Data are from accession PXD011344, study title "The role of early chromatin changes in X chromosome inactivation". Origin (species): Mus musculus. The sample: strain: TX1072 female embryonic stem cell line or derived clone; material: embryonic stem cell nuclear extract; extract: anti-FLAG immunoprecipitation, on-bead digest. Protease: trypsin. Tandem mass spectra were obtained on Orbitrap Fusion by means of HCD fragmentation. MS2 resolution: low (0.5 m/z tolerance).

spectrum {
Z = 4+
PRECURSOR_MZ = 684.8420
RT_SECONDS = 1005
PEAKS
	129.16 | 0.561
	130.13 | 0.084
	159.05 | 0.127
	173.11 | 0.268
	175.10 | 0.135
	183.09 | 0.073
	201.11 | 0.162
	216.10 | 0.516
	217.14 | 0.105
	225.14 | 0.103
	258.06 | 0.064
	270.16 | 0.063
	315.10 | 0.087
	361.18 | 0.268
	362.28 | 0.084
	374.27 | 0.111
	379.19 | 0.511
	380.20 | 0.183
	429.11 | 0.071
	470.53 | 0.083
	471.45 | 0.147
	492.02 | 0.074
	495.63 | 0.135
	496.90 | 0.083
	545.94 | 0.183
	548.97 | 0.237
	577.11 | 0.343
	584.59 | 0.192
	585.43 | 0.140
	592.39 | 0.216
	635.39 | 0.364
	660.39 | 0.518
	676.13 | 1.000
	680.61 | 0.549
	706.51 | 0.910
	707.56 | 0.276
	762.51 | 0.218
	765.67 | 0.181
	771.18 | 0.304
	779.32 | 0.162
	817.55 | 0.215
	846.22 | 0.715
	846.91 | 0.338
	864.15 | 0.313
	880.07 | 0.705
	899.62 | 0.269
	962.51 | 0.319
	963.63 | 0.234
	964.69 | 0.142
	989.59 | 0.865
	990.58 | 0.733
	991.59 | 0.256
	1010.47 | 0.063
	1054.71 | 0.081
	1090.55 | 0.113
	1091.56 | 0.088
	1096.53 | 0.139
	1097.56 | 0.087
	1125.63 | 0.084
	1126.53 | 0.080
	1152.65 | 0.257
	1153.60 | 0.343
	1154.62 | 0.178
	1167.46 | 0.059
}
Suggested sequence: VTSHQEKEAWEPSHKEATMELLR - 99%
PTMs: none
Formula: C118H186N34O39S
Calculated monoisotopic mass: 2735.3337 Da
Mass error: +1.9 ppm
Explained intensity: 40%
Order taken from the database: S3-E8, P12-H14, T18-L22
Interpreted peaks: 159.05 imm(W), 173.11 a2, 175.10 y1, 183.09 b2-H2O, 201.11 b2, 470.53 b8^2, 471.45 y12^3, 545.94 y9^2, 592.39 b15^3, 635.39 b16^3, 680.61 precursor-H2O^4, 706.51 y12^2, 762.51 y6, 771.18 y13^2, 846.22 y21^3, 864.15 y14^2, 880.07 y22^3, 899.62 y15^2, 962.51 y8, 963.63 y8+i, 1010.47 b9, 1090.55 y9, 1091.56 y9+i